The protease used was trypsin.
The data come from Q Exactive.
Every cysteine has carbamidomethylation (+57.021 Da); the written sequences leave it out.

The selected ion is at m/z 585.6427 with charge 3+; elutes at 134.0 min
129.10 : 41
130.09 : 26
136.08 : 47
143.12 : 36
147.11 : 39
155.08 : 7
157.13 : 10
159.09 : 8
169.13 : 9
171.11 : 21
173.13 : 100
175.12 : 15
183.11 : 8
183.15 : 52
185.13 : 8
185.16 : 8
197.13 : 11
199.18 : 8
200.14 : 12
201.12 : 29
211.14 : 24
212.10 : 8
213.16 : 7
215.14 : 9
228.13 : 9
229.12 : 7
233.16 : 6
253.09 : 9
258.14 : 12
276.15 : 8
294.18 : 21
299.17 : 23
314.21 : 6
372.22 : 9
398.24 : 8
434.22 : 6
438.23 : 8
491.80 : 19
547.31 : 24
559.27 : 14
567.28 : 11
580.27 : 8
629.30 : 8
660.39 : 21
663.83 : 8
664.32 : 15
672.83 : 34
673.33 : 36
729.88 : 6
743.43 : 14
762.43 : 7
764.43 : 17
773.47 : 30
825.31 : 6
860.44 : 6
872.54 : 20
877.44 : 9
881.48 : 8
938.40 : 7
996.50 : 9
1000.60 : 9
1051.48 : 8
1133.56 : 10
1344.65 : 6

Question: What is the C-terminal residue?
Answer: K, lysine.

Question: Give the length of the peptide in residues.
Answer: It has 15 residues.

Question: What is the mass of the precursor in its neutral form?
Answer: 1753.906 Da, from (m/z − 1.00728) × 3.

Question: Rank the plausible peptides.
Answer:
- SLPLPNHDTMELLFK - 99%

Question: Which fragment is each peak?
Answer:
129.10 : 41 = y1-H2O
130.09 : 26 = y1-NH3
136.08 : 47 = none
143.12 : 36 = none
147.11 : 39 = y1
155.08 : 7 = none
157.13 : 10 = none
159.09 : 8 = none
169.13 : 9 = none
171.11 : 21 = none
173.13 : 100 = a2
175.12 : 15 = none
183.11 : 8 = b2-H2O
183.15 : 52 = none
185.13 : 8 = none
185.16 : 8 = none
197.13 : 11 = none
199.18 : 8 = none
200.14 : 12 = none
201.12 : 29 = b2
211.14 : 24 = none
212.10 : 8 = none
213.16 : 7 = none
215.14 : 9 = none
228.13 : 9 = none
229.12 : 7 = none
233.16 : 6 = none
253.09 : 9 = none
258.14 : 12 = none
276.15 : 8 = none
294.18 : 21 = y2
299.17 : 23 = none
314.21 : 6 = none
372.22 : 9 = none
398.24 : 8 = none
434.22 : 6 = none
438.23 : 8 = none
491.80 : 19 = none
547.31 : 24 = none
559.27 : 14 = none
567.28 : 11 = y9++
580.27 : 8 = none
629.30 : 8 = none
660.39 : 21 = none
663.83 : 8 = y11-H2O++
664.32 : 15 = y11-NH3++
672.83 : 34 = y11++
673.33 : 36 = y11++ M+1
729.88 : 6 = none
743.43 : 14 = none
762.43 : 7 = none
764.43 : 17 = none
773.47 : 30 = none
825.31 : 6 = none
860.44 : 6 = none
872.54 : 20 = none
877.44 : 9 = none
881.48 : 8 = y7
938.40 : 7 = none
996.50 : 9 = y8
1000.60 : 9 = none
1051.48 : 8 = none
1133.56 : 10 = y9
1344.65 : 6 = y11

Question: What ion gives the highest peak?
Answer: That peak, m/z 173.13, is a2: the first 2 residues (SL), charge 1+, minus CO.

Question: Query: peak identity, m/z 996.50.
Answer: The peak at m/z 996.50 is assigned to y8, which represents the last 8 residues (DTMELLFK), charge 1+.

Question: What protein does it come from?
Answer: Rho GTPase activating protein 27, like (arhgap27l, A0A671WHQ9), residues 959 to 973.